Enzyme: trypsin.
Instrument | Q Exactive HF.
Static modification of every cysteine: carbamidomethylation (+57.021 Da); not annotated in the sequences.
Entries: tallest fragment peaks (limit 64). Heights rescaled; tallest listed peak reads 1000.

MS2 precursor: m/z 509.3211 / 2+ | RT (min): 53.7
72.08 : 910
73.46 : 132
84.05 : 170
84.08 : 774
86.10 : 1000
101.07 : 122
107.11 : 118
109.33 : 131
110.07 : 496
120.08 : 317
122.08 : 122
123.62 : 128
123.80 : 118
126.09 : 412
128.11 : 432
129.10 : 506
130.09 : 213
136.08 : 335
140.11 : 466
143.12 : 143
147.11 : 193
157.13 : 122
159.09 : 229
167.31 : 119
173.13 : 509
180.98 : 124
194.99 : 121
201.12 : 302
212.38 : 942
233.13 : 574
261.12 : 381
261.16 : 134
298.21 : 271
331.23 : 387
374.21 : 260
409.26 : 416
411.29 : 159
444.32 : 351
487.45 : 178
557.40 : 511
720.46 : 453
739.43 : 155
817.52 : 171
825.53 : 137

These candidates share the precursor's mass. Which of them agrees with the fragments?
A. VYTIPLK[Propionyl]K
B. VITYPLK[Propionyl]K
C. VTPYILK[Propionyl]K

The answer is C. Matching b and y ions: 3 for A, 3 for B and 8 for C.

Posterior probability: 90%
Peak annotations: 147.11 y1, 331.23 y2, 444.32 y3, 557.40 y4, 720.46 y5, 817.52 y6, 409.26 y6 2+, 201.12 b2, 129.10 y1-H2O, 130.09 y1-NH3, 173.13 a2, 233.13 internal PY-CO, 261.12 internal PY, 298.21 internal LK[Propionyl], 374.21 internal PYI, 72.08 imm. V, 84.08 imm. K-NH3, 86.10 imm. L/I, 136.08 imm. Y